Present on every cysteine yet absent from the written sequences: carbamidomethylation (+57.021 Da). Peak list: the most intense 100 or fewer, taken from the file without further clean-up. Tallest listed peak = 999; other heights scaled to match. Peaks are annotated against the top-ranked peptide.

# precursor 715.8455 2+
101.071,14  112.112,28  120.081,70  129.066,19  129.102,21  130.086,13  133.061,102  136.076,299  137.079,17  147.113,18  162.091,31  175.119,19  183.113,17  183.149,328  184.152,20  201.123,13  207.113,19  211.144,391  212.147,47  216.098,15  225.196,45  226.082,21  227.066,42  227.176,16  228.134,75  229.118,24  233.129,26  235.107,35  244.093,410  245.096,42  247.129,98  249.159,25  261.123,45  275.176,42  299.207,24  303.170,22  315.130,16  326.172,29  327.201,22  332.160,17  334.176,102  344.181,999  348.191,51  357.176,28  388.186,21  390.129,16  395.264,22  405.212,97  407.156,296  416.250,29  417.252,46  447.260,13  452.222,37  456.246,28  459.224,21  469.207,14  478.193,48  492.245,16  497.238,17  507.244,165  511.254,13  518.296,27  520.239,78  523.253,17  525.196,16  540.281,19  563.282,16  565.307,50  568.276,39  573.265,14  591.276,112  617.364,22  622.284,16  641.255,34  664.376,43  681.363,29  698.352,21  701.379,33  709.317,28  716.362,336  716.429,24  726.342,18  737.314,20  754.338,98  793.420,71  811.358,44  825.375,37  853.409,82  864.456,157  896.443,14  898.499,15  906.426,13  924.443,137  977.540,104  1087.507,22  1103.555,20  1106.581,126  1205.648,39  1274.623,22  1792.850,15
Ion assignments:
247.129	y2
344.181	y3
507.244	y4
244.093	b2
407.156	b3
520.239	b4
591.276	b5
754.338	b6
853.409	b7
924.443	b8
1087.507	b9
229.118	y2-H2O
326.172	y3-H2O
226.082	b2-H2O
227.066	b2-NH3
390.129	b3-NH3
573.265	b5-H2O
737.314	b6-NH3
906.426	b8-H2O
216.098	a2
492.245	a4
563.282	a5
726.342	a6
183.149	int(PL-CO)
207.113	int(AY-CO)
211.144	int(PL)
233.129	int(YP-CO)
235.107	int(AY)
261.123	int(YP)
332.160	int(AYP)
334.176	int(AYV)
348.191	int(YIA)
405.212	int(QYI)
447.260	int(IAYV)
497.238	int(YVAY)
511.254	int(YIAY)
101.071	immonium Q
136.076	immonium Y
137.079	immonium Y 13C
184.152	int(PL-CO) 13C
212.147	int(PL) 13C
245.096	b2 13C
Sequence: DQYIAYVAYPLD
Conf.: 99%
Mods: none | Precursor error: -0.1 ppm | Explained intensity: 65% | Bond coverage: 9 of 11 | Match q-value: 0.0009 | Cleavage: one end was not made by the enzyme | Stretches of unproven order: D1-Q2, L11-D12

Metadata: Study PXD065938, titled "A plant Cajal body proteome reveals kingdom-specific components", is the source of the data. Sample organism: Nicotiana benthamiana. Sample details: material: leaf nuclear fractions and isolated Cajal bodies; extract: fluorescence-activated sorted nuclei and particles, crosslink reversed; method: label-free, Orbitrap Exploris 480, top20 HCD; pooled peak list. Protein cleavage by trypsin. Fragment peaks have been charge-reduced to 1+ wherever their charge could be determined.